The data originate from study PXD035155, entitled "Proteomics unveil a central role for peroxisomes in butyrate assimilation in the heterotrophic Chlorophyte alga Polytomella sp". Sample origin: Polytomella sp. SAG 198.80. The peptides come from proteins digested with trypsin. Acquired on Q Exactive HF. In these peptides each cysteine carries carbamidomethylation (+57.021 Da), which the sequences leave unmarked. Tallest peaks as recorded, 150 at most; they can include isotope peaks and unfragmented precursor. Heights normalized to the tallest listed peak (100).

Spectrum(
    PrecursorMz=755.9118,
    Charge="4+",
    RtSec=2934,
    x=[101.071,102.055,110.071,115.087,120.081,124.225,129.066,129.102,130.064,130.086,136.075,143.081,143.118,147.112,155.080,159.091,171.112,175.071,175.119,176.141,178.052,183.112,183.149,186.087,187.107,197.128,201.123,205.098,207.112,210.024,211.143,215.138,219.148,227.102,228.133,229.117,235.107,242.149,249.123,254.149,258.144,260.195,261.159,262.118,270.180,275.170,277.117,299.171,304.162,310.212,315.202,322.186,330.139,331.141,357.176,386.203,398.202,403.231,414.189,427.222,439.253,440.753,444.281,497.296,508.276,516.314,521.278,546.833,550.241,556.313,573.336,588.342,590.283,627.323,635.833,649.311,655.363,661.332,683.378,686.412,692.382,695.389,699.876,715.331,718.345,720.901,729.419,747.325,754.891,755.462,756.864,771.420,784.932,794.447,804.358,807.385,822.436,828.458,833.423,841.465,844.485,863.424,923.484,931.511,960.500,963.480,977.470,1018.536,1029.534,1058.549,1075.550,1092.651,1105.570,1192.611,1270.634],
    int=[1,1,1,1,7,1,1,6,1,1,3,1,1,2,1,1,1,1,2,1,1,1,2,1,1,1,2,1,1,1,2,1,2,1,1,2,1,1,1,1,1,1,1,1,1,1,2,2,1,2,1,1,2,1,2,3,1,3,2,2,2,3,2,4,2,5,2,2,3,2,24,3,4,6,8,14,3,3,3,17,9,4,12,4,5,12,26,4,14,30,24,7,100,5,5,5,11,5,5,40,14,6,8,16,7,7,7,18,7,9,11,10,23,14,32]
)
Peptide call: AVKPYLAHLVFSGGQIFSSSSSALGLQQK
Confidence: 99%
Modified residues: none
Molecular formula: C138H218N36O40
Monoisotopic mass: 3019.6131 Da
Intensity explained: 52%
Bond coverage: 19 of 28
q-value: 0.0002
Precursor neutral mass: 3019.618 Da
Order taken from the database: A1-V2, K3-H8, F11-G13, S22-A23
Annotated peaks: 784.932 is b15^2; 841.465 is b16^2; 573.336 is y5; 1105.570 is y11; 1018.536 is y10; 686.412 is y6; 931.511 is y9; 844.485 is y8; 1192.611 is y12; 720.901 is b14^2; 1092.651 is b10; 692.382 is b13^2; 120.081 is immonium F; 129.102 is y1-18; 516.314 is y4; 695.389 is internal PYLAHL; 497.296 is b9^2; 683.378 is b13-18^2; 403.231 is y3; 440.753 is b8^2; 386.203 is y3-17; 655.363 is b12-17^2; 136.075 is immonium Y; 661.332 is y13-18^2; 556.313 is y5-17; 299.171 is internal GQI; 546.833 is b10^2; 330.139 is internal SGGQ; 147.112 is y1; 258.144 is y2-17; 275.170 is y2; 261.159 is internal IF; 242.149 is internal QI; 171.112 is b2; 207.112 is internal FS-28; 143.118 is a2; 322.186 is internal LAH; 110.071 is immonium H; 235.107 is internal FS; 186.087 is internal GQ; 331.141 is internal SGGQ 13C; 130.086 is y1-17; 101.071 is immonium Q; 175.071 is internal SS